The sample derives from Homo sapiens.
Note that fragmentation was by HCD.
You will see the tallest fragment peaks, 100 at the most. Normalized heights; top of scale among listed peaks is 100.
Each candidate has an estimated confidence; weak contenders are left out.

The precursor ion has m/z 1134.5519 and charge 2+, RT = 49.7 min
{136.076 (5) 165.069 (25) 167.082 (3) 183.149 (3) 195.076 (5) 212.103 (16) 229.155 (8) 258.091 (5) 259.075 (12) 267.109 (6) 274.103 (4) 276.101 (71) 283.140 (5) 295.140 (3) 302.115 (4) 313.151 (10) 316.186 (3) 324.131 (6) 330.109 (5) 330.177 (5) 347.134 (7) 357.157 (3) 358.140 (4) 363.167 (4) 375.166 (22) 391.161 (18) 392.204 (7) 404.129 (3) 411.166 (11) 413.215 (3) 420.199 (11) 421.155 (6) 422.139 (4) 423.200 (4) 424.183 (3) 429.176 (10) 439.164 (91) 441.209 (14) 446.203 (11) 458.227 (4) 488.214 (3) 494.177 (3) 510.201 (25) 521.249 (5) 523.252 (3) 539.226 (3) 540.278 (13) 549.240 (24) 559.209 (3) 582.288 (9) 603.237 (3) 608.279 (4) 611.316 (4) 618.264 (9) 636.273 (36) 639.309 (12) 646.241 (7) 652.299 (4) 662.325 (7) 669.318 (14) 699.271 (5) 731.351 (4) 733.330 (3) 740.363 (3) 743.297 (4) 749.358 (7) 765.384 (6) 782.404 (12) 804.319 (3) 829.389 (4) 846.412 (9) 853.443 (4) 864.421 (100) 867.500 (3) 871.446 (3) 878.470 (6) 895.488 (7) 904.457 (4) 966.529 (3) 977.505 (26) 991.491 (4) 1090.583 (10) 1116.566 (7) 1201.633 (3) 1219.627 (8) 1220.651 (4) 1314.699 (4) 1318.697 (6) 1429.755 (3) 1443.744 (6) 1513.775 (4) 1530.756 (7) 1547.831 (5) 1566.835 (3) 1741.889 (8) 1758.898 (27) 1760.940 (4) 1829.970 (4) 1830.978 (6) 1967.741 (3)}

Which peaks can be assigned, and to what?
864.421 y8; 439.164 b3; 276.101 b2; 636.273 int PQGHES; 1758.898 y16; 977.505 y9; 510.201 b4; 549.240 int PQGHE; 375.166 b3-CH4SO; 212.103 b2-CH4SO; 441.209 int PNTQ; 669.318 int PNTQVE; 540.278 int PNTQV; 639.309 y6; 259.075 b2-NH3; 420.199 int PQGH; 446.203 b4-CH4SO; 411.166 a3; 313.151 int PNT; 1090.583 y10; 582.288 y5; 846.412 y8-H2O; 1219.627 y11; 1741.889 y16-NH3; 229.155 y2; 749.358 y7-H2O; 1318.697 y12; 324.131 int GHE; 421.155 b3-H2O; 267.109 int HE; 136.076 imm. Y; 258.091 b2-H2O; 283.140 int APN; 363.167 int QYA; 422.139 b3-NH3; 458.227 int TQVE; 316.186 y3; 871.446 y16-NH3 2+; 295.140 int PNT-H2O

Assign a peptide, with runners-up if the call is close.
M[Oxidation]QYAPNTQVEILPQGHESPI (prob. 99%)